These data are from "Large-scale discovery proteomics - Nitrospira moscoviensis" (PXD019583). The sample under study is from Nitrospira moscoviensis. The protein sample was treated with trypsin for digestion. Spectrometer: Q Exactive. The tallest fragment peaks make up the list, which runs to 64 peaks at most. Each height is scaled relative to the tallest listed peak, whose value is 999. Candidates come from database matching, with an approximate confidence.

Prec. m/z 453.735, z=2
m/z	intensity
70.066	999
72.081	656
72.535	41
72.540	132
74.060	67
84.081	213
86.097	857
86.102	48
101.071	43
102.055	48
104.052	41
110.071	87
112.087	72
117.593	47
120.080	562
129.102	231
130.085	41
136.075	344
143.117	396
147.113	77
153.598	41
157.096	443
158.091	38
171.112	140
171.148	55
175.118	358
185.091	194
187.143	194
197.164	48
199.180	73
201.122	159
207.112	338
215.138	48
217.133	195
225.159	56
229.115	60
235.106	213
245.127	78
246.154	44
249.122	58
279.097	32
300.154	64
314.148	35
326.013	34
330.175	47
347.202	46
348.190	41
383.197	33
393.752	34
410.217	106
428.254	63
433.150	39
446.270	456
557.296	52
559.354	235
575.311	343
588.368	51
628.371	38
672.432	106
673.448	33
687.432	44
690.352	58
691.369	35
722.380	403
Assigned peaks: 70.066 [immonium P], 86.097 [immonium L/I], 102.055 [immonium E], 112.087 [immonium R-NH3], 120.080 [immonium F], 157.096 [a(2)], 158.091 [y(1)-NH3], 175.118 [y(1)], 185.091 [b(2)], 201.122 [int SL], 217.133 [int PF-CO], 245.127 [int PF], 246.154 [y(2)], 314.148 [b(3)-H2O], 410.217 [y(7) 2+], 428.254 [y(4)-H2O], 446.270 [y(4)], 557.296 [y(5)-H2O], 575.311 [y(5)], 722.380 [y(6)]
What it could be:
- SPFESLAR	99%
Modifications: none
Elemental formula: C40H63N11O13
Calculated monoisotopic mass: 905.4607 Da
Cleavages seen: 6 of 7
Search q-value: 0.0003
Protein: DNA-3-methyladenine glycosylase II (mag, A0A0K2G7B4)
Protein positions: 40-47
Precursor neutral mass: 905.455 Da
Order not shown by the fragments: S5-L6
Probably mixed in: AYIIVATR [z=2] - 235.106 [b(2)], 347.202 [y(3)], 348.190 [b(3)], 559.354 [y(5)], 672.432 [y(6)]